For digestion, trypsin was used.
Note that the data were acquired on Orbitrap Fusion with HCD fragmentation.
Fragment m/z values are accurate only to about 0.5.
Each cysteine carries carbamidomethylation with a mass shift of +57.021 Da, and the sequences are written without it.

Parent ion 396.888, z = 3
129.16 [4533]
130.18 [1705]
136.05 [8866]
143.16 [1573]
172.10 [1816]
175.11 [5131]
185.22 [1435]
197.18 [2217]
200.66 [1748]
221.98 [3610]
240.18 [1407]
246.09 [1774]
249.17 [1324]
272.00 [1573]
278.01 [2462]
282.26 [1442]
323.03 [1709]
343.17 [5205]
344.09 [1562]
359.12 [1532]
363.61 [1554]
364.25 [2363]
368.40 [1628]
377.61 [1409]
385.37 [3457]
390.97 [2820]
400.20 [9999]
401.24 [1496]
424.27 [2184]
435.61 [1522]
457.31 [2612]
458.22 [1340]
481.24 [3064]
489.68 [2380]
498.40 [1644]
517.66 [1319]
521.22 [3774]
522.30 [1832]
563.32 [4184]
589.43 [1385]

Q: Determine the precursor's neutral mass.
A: 1187.642 Da, obtained as 3 × (m/z − 1.00728).

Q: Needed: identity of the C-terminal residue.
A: Residue: arginine (R).

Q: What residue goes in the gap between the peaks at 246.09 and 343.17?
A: The match is proline (P): gap 97.08, residue mass 97.05.

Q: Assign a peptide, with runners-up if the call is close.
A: QLKAGQYGPAR
Match probability: 99%

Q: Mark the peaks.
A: 136.05 is imm Y | 172.10 is y3++ | 175.11 is y1 | 200.66 is y4++ | 246.09 is y2 | 282.26 is y5++ | 343.17 is y3 | 390.97 is parent-H2O+++ | 400.20 is y4 | 401.24 is y4 iso1 | 563.32 is y5

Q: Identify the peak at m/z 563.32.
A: m/z 563.32 corresponds to y5, i.e. the last 5 residues (YGPAR), charge 1+.

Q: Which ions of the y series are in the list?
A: y1, y2, y3, y4 and y5.

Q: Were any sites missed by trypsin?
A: n = 1; after K3.

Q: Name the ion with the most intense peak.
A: m/z 400.20 corresponds to y4, i.e. the last 4 residues (GPAR), charge 1+.